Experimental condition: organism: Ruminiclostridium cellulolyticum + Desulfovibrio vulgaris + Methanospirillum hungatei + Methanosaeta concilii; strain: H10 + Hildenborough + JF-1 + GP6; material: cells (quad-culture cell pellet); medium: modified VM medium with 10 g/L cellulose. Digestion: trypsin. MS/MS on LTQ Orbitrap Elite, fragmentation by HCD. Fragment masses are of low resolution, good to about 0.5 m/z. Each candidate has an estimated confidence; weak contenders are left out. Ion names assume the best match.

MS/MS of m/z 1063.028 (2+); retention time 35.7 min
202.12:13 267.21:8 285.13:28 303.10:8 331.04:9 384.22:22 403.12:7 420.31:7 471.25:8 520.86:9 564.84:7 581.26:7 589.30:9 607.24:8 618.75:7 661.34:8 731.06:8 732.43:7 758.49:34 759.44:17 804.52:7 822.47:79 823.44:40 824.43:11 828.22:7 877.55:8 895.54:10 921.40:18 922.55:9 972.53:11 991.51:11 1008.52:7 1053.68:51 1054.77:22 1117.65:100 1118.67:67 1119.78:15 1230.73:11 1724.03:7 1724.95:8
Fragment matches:
420.31: y4
822.47: y8
921.40: y9
1117.65: y11
1230.73: y12
1724.03: y16
202.12: b2
303.10: b3
732.43: b7
895.54: b8
1008.52: b9
403.12: y4-NH3
804.52: y8-H2O
285.13: b3-H2O
384.22: b4-H2O
471.25: b5-H2O
877.55: b8-H2O
991.51: b9-NH3
589.30: a6
1053.68: precursor-H2O++
823.44: y8 isotope
922.55: y9 isotope
1118.67: y11 isotope
1724.95: y16 isotope
Peptide matches: {"NSTVSQDYIPVVPM[+15.9949]GTSVSK": "99%"}
Molecular formula: C91H149N23O33S; Share of listed intensity explained: 74%; Bond coverage: 9 of 19; Taxon: Ruminiclostridium cellulolyticum; Order taken from the database: N1-S2, S5-D7, P10-V11, P13-T16, S17-K20